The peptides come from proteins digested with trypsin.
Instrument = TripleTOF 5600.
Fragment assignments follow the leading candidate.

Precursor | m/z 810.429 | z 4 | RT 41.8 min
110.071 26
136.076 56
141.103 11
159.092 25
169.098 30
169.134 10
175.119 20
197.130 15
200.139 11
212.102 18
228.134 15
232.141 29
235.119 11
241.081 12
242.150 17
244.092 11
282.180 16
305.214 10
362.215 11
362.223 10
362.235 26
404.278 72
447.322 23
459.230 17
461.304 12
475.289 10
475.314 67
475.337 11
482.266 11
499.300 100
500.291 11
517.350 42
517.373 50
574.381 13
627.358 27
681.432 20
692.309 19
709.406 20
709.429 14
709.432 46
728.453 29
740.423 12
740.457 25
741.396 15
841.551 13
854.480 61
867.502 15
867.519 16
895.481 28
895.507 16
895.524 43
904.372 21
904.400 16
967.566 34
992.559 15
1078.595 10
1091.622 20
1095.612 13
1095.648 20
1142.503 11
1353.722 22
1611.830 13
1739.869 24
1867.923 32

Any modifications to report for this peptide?
Yes, record an iTRAQ 8-plex tag on the N-terminus.

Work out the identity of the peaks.
y(5) 499.300 | b(2) 475.314 | y(8) 854.480 | immonium Y 136.076 | y(9) 967.566 | b(13) 1867.923 | int PA 169.098 | y(2) 232.141 | y(6) 627.358 | b(1) 362.235 | immonium H 110.071 | immonium W 159.092 | b(12) 1739.869 | a(2) 447.322 | b(9) 1353.722 | y(1) 175.119 | b(7) 1091.622 | a(4) 681.432 | int LQ 242.150 | b(5) 895.507 | int PV 197.130 | b(10)++ 741.396 | b(6) 992.559 | int LN 228.134 | b(4) 709.429 | y(14)-NH3 1611.830 | y(10) 1095.612 | int PA-CO 141.103 | int PH 235.119 | y(7)-NH3++ 362.215 | int LN-CO 200.139 | int DQ 244.092 | y(5)-NH3 482.266 | y(10)-NH3 1078.595 | int PV-CO 169.134 | tag ion 305.214

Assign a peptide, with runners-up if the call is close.
(itraq8)-GLPHWPVFDQEEQYLQLNLQPAVGR
Estimated confidence: very high, 99%

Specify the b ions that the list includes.
b1, b2, b4, b5, b6, b7, b9, b10, b12 and b13.

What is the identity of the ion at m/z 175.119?
The ion at m/z 175.119 is y(1), corresponding to the last residue (R), charge 1+.